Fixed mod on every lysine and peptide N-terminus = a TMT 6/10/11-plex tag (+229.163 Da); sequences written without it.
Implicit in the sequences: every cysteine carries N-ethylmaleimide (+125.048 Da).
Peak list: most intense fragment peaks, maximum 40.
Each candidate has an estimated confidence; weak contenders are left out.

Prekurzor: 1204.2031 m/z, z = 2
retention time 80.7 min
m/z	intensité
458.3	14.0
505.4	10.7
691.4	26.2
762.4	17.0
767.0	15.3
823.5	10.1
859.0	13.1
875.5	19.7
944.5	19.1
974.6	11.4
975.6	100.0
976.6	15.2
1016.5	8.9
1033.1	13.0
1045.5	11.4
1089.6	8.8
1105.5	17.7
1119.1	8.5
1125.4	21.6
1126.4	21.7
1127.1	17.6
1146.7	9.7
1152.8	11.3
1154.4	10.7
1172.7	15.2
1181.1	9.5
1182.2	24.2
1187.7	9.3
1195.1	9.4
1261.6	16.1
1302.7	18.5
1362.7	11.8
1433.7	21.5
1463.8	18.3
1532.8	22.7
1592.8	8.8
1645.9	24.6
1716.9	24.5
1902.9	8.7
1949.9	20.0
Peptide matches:
- LDKETTGVMVLAWEK (0.99)
PTMs: only the fixed ones
Mass error: +4.8 ppm
Share of listed intensity explained: 75%
Bond coverage: 13 of 14
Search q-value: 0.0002
Protein match: Pseudouridylate synthase RPUSD4, mitochondrial (Rpusd4, Q9CWX4)
Position in protein: 152-166
Organism: Mus musculus
Precursor neutral mass: 2406.392 Da
Peak assignments: 458.3 b(2) | 505.4 y(2) | 691.4 y(3) | 762.4 y(4) | 767.0 b(10)++ | 823.5 b(11)++ | 859.0 b(12)++ | 875.5 y(5) | 944.5 b(4) | 974.6 y(6) | 975.6 y(13)++ | 1016.5 b(14)++ | 1033.1 y(14)++ | 1045.5 b(5) | 1105.5 y(7) | 1146.7 b(6) | 1187.7 y(8)-NH3 | 1195.1 p-H2O++ | 1261.6 y(9) | 1302.7 b(8) | 1362.7 y(10) | 1433.7 b(9) | 1463.8 y(11) | 1532.8 b(10) | 1592.8 y(12) | 1645.9 b(11) | 1716.9 b(12) | 1949.9 y(13)

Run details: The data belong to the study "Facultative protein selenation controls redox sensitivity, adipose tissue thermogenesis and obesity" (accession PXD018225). The sample analysed here came from Mus musculus. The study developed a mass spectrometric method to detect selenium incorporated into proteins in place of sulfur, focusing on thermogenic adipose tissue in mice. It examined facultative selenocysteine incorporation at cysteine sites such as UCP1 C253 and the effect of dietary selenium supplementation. Enzyme: trypsin. Spectra were acquired by CID fragmentation; the instrument was LTQ Orbitrap Velos. Fragments were measured at unit resolution, so match them within 0.5 m/z.